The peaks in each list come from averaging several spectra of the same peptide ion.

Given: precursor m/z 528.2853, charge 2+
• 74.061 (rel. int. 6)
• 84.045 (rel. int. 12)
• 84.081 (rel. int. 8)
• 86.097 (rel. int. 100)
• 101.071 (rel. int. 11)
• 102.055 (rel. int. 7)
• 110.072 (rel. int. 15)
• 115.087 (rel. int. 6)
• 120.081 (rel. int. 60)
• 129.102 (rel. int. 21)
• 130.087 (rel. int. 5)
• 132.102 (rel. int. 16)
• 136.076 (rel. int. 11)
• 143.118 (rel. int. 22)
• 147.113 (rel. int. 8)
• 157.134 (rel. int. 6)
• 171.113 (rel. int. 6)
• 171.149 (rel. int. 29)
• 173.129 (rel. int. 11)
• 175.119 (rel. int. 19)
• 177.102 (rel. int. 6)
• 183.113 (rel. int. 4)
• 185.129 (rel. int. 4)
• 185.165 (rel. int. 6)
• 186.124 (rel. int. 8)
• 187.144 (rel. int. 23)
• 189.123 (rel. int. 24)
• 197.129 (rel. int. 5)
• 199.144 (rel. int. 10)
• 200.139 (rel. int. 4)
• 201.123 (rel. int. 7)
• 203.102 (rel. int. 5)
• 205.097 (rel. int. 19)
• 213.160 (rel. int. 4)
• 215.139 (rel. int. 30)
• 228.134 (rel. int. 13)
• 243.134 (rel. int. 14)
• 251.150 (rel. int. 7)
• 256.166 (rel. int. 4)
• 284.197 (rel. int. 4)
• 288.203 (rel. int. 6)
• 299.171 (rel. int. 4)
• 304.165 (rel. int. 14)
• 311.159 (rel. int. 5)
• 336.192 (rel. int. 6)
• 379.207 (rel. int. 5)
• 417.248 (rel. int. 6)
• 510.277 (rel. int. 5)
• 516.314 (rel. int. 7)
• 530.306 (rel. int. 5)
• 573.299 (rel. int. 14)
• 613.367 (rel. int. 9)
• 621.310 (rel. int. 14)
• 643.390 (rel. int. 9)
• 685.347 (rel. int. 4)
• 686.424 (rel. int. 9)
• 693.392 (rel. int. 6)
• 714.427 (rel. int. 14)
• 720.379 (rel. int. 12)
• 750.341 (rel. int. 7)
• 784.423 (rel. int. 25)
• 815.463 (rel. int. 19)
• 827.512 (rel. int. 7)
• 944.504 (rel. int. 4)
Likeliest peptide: LHQNQVFGL [very high]
Modifications: none
Backbone bonds with an ion: 6 of 8
Source protein: Tyrosine--tRNA ligase (tyrS, P0AGJ9)
Location: 215-223
Species: Escherichia coli
Marked peaks:
- y1, 132.102
- y2, 189.123
- y3, 336.192
- b2, 251.150
- b3, 379.207
- b5, 621.310
- b5 2+, 311.159
- b6, 720.379
- y2-H2O, 171.113
- y4-H2O, 417.248
- int(VFG), 304.165
- imm(Q-NH3), 84.045
- imm(L/I), 86.097
- imm(Q), 101.071
- imm(H), 110.072
- imm(F), 120.081

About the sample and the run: The sample originates from Escherichia coli. Fragmentation was done with HCD.